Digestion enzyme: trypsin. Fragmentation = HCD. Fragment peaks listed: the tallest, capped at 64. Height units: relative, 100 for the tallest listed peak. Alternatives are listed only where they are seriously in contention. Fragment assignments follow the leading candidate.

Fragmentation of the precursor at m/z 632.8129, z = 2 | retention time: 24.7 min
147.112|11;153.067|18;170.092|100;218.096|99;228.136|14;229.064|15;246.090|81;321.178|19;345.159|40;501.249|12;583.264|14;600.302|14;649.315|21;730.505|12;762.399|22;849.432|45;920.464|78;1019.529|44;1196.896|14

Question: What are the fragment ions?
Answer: y1 147.11; a2 218.10; int. IN 228.14; b2-NH3 229.06; b2 246.09; y3 321.18; b3 345.16; y6 649.32; y7 762.40; y8 849.43; y9 920.46; y10 1019.53

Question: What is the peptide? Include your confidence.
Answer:
1. NMVASINDVSSK (high)

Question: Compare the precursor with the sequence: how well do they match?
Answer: From the calculated m/z, 632.8137, an error of -1.3 ppm follows.

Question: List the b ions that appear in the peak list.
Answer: b2 and b3.

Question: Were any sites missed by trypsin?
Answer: Zero.